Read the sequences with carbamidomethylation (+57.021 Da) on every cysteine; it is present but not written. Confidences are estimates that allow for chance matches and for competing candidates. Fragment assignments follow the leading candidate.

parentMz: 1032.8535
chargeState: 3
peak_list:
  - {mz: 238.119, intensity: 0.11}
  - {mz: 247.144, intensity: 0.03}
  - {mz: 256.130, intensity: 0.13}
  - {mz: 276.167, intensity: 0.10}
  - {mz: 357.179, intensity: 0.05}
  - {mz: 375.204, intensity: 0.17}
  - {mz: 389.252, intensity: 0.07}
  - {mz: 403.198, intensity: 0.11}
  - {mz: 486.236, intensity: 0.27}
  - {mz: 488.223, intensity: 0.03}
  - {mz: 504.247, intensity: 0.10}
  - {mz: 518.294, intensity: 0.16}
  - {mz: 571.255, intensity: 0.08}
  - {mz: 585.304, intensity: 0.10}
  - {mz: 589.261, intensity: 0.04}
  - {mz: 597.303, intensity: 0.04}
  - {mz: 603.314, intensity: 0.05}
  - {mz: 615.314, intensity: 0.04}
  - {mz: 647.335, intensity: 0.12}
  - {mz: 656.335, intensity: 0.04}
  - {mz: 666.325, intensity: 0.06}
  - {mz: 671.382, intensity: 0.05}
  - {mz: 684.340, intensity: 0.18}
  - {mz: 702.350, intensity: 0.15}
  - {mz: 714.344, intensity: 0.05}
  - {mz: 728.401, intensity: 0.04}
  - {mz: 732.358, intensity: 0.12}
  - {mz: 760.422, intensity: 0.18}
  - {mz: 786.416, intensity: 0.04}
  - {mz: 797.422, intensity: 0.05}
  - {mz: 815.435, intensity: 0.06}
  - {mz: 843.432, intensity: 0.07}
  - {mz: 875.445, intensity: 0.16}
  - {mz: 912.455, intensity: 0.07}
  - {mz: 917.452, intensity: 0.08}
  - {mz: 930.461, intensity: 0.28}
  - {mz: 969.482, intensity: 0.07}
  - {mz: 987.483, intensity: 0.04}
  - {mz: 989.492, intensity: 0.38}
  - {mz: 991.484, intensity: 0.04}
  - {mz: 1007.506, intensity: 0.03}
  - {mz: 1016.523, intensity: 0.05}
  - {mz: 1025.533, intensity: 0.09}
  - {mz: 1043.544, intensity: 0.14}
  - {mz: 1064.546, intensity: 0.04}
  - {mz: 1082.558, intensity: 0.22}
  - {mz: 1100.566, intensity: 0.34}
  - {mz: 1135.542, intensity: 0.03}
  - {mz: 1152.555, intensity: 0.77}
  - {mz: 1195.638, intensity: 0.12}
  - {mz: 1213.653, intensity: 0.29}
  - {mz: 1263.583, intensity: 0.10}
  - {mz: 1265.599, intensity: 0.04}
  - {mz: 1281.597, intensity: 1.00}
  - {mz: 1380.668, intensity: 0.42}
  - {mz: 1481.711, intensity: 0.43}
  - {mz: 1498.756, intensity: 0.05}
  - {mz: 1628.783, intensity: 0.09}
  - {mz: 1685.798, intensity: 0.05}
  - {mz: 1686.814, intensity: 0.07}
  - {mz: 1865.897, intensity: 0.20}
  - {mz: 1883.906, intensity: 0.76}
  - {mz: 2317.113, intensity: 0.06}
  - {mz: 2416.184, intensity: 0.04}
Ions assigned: {"276.167": "y2", "389.252": "y3", "518.294": "y4", "647.335": "y5", "760.422": "y6", "875.445": "y7", "989.492": "y8", "1152.555": "y9", "1281.597": "y10", "1380.668": "y11", "1481.711": "y12", "1628.783": "y13", "1685.798": "y14", "1883.906": "y16", "256.130": "b3", "357.179": "b4", "488.223": "b5", "589.261": "b6", "702.350": "b7", "815.435": "b8", "930.461": "b9", "1043.544": "b10", "1100.566": "b11", "1213.653": "b12", "1263.583": "y10-H2O", "732.358": "y12-H2O 2+", "1865.897": "y16-H2O", "238.119": "b3-H2O", "571.255": "b6-H2O", "684.340": "b7-H2O", "797.422": "b8-H2O", "912.455": "b9-H2O", "1025.533": "b10-H2O", "1082.558": "b11-H2O", "1195.638": "b12-H2O", "403.198": "int(PTGF)", "504.247": "int(PTGFT)", "603.314": "int(PTGFTV)", "615.314": "int(PATMTI)", "1686.814": "y14 13C"}
Putative peptide: SPATMTILDIGIPTGFTVEYNDLEELTR
Match confidence: very high, 99%
Not ruled out: none close
Chemical formula: C137H218N32O47S
Explained intensity: 84%
Cleavages seen: 23 of 27
Protein: Complement C3a.1 precursor (c3a.1, A0A8M1P7C1)
Position in protein: 1378-1405
Species: Danio rerio
Neutral mass: 3095.539 Da
Order not fixed by the main ion series: S1-A3, P13-T14, T27-R28

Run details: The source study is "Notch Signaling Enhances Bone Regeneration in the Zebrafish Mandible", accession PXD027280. Biological source: Danio rerio. Experimental condition: material: regenerating mandible tissue. The proteins had been digested by trypsin. The mass spectrometer was Q Exactive HF. These are deconvoluted peaks, so an ion of higher charge, the precursor included, can appear at its 1+ m/z.